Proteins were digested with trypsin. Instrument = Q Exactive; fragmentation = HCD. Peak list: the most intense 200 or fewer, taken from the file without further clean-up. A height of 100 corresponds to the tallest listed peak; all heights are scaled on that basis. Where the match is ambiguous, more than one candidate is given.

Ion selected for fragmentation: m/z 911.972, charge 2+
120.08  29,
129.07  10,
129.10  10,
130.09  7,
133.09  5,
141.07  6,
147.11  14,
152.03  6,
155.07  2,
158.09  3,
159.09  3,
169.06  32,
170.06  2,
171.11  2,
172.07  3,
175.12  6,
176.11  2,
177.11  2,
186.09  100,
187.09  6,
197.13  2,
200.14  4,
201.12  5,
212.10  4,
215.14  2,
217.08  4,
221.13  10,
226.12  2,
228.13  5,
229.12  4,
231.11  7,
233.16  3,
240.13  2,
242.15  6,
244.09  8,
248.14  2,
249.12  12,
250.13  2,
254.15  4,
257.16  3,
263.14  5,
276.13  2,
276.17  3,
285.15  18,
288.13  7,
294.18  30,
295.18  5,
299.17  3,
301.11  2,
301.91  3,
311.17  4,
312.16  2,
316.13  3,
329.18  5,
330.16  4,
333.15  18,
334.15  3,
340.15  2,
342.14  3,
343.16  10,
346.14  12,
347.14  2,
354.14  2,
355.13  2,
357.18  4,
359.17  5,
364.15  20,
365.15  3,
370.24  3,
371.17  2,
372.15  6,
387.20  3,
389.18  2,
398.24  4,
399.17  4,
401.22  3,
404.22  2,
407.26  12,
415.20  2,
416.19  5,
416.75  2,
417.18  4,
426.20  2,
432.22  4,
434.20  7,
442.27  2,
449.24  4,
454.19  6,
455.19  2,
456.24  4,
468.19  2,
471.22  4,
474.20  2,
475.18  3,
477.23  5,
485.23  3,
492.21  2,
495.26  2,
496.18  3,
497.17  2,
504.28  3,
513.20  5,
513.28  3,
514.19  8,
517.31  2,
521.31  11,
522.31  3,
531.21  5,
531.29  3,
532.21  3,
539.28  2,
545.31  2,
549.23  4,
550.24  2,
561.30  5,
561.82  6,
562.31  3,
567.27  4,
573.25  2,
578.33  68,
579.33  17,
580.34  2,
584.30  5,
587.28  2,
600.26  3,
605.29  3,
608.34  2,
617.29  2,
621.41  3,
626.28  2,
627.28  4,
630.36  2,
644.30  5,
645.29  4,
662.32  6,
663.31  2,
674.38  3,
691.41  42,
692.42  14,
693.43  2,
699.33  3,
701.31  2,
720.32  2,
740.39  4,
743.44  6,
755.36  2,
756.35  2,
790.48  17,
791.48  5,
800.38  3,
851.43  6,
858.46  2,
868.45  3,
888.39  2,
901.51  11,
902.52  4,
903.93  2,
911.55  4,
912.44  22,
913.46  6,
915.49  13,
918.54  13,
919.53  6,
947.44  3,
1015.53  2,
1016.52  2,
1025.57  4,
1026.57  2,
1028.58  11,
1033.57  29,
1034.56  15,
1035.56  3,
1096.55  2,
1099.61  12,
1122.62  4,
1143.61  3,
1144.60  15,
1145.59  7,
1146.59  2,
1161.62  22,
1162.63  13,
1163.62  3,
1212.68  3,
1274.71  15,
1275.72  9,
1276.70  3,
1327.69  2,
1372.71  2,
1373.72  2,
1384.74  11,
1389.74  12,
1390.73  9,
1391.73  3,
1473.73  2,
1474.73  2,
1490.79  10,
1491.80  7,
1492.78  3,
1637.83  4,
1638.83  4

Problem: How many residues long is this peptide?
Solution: It has 16 residues.

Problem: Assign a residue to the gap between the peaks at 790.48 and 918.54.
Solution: It works out to 128.06, which fits glutamine (Q) (residue mass 128.06).

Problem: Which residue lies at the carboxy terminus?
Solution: Lysine [K].

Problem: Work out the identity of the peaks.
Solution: 147.11 y1 | 294.18 y2 | 407.26 y3 | 521.31 y4 | 578.33 y5 | 691.41 y6 | 790.48 y7 | 918.54 y8 | 1033.57 y9 | 1161.62 y10 | 1274.71 y11 | 1389.74 y12 | 1490.79 y13 | 186.09 b2 | 333.15 b3 | 434.20 b4 | 549.23 b5 | 662.32 b6 | 129.10 y1-H2O | 130.09 y1-NH3 | 276.17 y2-H2O | 504.28 y4-NH3 | 561.30 y5-NH3 | 674.38 y6-NH3 | 901.51 y8-NH3 | 1143.61 y10-H2O | 1144.60 y10-NH3 | 1372.71 y12-NH3 | 169.06 b2-NH3 | 316.13 b3-NH3 | 416.19 b4-H2O | 417.18 b4-NH3 | 531.21 b5-H2O | 532.21 b5-NH3 | 644.30 b6-H2O | 645.29 b6-NH3 | 158.09 a2 | 171.11 internal-IG | 172.07 internal-GN | 200.14 internal-QV-CO | 201.12 internal-DL-CO | 217.08 internal-TD | 221.13 internal-FT-CO | 228.13 internal-QV | 229.12 internal-DL | 231.11 internal-FT-H2O | 242.15 internal-LQ | 244.09 internal-QD | 248.14 internal-QF-CO | 249.12 internal-FT | 276.13 internal-QF | 285.15 internal-IGN | 312.16 internal-TDL-H2O | 330.16 internal-TDL | 343.16 internal-DQV | 346.14 internal-FTD-H2O | 357.18 internal-DLQ | 364.15 internal-FTD | 372.15 internal-QDQ | 398.24 internal-QVIG | 432.22 internal-GNLF | 456.24 internal-DQVI | 471.22 internal-QDQV | 477.23 internal-FTDL | 492.21 internal-QFTD | 120.08 imm. F | 170.06 b2-NH3 isotope | 187.09 b2 isotope | 250.13 internal-FT isotope | 295.18 y2 isotope | 334.15 b3 isotope | 347.14 internal-FTD-H2O isotope | 365.15 internal-FTD isotope | 522.31 y4 isotope | 579.33 y5 isotope | 580.34 y5 2nd isotope | 692.42 y6 isotope | 693.43 y6 2nd isotope | 791.48 y7 isotope | 902.52 y8-NH3 isotope | 1034.56 y9 isotope | 1162.63 y10 isotope | 1275.72 y11 isotope | 1373.72 y12-NH3 isotope | 1491.80 y13 isotope

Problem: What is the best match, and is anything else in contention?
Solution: GQFTDLQDQVIGNLFK
Confidence: firm, 99%

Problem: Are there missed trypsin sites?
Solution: None were missed.

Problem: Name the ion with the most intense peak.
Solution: m/z 186.09 is assigned as b2, that is, the first 2 residues (GQ), charge 1+.

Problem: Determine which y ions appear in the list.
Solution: y1, y2, y3, y4, y5, y6, y7, y8, y9, y10, y11, y12 and y13.